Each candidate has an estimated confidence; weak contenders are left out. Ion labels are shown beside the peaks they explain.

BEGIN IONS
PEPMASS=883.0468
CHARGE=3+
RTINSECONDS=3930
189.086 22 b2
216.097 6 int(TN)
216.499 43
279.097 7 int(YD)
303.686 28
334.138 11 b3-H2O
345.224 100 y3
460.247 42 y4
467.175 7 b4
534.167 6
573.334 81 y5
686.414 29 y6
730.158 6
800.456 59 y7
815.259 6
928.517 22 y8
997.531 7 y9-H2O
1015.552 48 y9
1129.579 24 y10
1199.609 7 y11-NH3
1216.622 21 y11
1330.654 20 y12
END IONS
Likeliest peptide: STYDSDDTSDETNSNSQNIIDGIR 99%
PTMs: none
Theoretical neutral mass: 2646.1165 Da
Precursor error: +0.8 ppm
Matched intensity: 85%
Observed mass: 2646.119 Da
Stretches of unproven order: S1-T2, Y3-D4, S5-T12, G22-R24

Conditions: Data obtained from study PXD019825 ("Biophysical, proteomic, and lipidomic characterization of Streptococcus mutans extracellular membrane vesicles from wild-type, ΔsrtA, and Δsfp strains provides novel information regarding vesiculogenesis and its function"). The sample was obtained from Streptococcus mutans serotype C. Recorded for this sample: material: cytoplasmic membrane; medium: Terleckyj defined medium; genotype: wild type. Proteolysis: trypsin. The experiment used Q Exactive HF as its mass spectrometer.